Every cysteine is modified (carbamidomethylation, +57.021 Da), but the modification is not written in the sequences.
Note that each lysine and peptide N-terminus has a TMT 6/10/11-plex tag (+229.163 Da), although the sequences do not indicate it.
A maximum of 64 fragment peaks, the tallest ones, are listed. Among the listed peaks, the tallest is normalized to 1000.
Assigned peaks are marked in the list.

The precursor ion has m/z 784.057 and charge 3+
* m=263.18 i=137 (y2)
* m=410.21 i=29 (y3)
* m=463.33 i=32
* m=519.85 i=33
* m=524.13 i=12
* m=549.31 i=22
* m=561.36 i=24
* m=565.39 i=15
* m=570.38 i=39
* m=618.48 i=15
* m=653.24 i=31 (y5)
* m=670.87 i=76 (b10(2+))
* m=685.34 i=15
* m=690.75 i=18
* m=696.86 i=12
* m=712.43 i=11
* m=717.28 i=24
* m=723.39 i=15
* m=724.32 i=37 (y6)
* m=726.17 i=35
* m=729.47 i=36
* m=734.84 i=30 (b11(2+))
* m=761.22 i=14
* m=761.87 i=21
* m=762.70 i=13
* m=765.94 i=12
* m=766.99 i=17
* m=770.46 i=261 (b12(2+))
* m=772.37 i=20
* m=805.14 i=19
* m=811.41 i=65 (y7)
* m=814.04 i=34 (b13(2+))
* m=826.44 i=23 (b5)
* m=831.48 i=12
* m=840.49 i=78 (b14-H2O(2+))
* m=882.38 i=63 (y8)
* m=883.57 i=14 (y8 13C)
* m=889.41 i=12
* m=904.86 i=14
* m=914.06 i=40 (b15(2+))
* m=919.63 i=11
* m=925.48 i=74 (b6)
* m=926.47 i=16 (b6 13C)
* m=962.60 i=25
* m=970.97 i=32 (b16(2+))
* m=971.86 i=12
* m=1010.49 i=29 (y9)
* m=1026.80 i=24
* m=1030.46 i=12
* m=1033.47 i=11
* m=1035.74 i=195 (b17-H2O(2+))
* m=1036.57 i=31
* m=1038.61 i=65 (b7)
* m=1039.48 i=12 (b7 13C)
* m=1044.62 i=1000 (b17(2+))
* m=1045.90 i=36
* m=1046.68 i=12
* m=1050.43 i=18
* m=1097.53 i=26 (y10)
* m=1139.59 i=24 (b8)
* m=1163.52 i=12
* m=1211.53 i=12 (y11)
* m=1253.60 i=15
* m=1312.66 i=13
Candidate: STFFNVLTNSQASAENFPF (99%)
PTMs: only the fixed ones
Formula: C105[13C]4H157N24[15N]O33
Theoretical neutral mass: 2349.1480 Da
Intensity explained: 76%
Backbone bonds with an ion: 13 of 18
Source protein: Obg-like ATPase 1 (OLA1, Q9NTK5)
Cleavage: one end was not made by the enzyme
Residues whose order the peaks leave open: S1-N5, P18-F19

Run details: This sample is of Homo sapiens origin. Recorded for this sample: fraction: 5. Digestion was done with trypsin. Tandem mass spectra were obtained on Orbitrap Fusion Lumos by means of CID fragmentation. MS2 resolution: low (0.5 m/z tolerance).